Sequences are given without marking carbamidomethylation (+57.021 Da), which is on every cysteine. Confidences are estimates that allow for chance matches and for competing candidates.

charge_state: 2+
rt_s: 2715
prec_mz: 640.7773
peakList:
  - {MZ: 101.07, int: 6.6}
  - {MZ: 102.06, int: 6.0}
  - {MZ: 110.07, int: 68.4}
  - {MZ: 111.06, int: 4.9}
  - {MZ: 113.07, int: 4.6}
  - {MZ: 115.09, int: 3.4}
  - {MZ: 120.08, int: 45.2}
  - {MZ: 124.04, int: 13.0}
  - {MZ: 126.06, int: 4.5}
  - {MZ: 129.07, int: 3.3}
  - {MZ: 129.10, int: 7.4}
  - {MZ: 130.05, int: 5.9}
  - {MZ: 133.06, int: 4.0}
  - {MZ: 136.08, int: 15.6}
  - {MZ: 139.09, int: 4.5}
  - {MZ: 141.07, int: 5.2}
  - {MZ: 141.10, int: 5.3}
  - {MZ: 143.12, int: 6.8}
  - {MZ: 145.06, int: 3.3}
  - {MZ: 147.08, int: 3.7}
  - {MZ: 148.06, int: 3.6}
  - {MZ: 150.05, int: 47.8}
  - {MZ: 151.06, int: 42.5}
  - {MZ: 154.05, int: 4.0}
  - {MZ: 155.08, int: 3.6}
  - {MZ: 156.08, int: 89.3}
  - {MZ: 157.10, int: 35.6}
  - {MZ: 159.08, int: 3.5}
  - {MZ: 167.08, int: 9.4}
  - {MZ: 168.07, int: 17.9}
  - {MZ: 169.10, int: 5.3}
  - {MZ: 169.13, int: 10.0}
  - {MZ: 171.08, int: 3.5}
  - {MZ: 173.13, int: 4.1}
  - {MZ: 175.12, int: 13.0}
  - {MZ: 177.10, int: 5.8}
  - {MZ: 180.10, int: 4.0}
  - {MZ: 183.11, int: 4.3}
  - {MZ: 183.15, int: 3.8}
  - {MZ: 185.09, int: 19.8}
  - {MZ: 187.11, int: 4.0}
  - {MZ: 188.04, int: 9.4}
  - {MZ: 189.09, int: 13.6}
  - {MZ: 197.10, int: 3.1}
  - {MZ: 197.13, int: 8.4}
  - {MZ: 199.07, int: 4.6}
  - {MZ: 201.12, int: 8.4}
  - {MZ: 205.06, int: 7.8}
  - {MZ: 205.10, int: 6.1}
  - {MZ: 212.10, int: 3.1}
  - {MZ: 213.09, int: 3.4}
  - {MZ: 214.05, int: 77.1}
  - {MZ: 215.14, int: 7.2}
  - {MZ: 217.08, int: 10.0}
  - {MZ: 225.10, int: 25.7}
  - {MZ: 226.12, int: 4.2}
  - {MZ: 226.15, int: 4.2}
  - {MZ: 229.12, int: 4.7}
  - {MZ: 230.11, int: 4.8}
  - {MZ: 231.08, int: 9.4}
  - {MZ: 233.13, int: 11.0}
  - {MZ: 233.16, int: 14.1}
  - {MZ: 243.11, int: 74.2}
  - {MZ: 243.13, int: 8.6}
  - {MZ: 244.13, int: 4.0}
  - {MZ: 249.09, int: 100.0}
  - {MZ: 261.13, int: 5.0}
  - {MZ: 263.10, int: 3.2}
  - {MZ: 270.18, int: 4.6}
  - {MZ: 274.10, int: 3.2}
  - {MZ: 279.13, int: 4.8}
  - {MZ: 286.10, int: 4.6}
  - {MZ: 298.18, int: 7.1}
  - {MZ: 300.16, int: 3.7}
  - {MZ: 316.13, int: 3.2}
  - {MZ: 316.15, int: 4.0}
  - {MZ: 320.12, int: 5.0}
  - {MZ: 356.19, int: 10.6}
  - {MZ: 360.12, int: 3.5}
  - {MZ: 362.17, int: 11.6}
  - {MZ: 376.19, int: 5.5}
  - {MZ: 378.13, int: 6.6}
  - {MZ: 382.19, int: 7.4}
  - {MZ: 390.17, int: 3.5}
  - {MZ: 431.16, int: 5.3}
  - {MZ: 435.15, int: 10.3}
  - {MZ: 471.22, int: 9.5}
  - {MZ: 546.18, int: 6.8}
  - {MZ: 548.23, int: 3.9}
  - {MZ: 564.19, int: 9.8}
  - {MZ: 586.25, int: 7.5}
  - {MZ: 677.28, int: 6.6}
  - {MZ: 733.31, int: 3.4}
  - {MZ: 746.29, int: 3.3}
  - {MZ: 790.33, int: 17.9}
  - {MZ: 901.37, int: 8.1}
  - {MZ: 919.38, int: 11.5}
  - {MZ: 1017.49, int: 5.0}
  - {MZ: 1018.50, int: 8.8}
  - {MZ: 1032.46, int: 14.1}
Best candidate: TM[+15.9949]IEGFDDISH
Match confidence: secure
PTMs: oxidation on M2
Share of listed intensity explained: 53%
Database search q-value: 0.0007
Protein match: Circadian clock oscillator protein KaiC (kaiC, Q79PF4)
Taxon: Synechococcus elongatus
Measured neutral mass: 1279.540 Da
Cleavage: one end was not made by the enzyme
Order not shown by the fragments: T1-M2
Fragment assignments: 102.06 = Imm-E | 110.07 = Imm-H | 120.08 = Imm-F | 156.08 = y1 | 173.13 = int. IS-CO | 177.10 = int. GF-CO | 183.11 = int. IS-H2O | 185.09 = b2-CH4SO | 201.12 = int. IS | 205.10 = int. GF | 215.14 = int. IE-CO | 225.10 = y2-H2O | 229.12 = int. DI | 231.08 = b2-H2O | 233.13 = int. M[+15.9949]I-CO | 243.11 = y2 | 243.13 = int. IE | 249.09 = b2 | 261.13 = int. M[+15.9949]I | 263.10 = int. FD | 298.18 = b3-CH4SO | 300.16 = int. IEG | 316.15 = int. DIS | 320.12 = int. GFD | 356.19 = y3 | 362.17 = b3 | 378.13 = int. FDD | 390.17 = int. M[+15.9949]IE | 435.15 = int. GFDD | 471.22 = y4 | 548.23 = b5 | 586.25 = y5 | 733.31 = y6 | 790.33 = y7 | 901.37 = y8-H2O | 919.38 = y8 | 1032.46 = y9

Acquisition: Material from Synechococcus elongatus PCC 7942 = FACHB-805 was analysed. Experimental condition: strain: PCC 7942; material: isolated thylakoid membranes; genotype: wild type; medium: BG11; treatment: growth light (40 µmol photons m-2 s-1); time: 14 days. The protease used was trypsin. MS instrument: Q Exactive.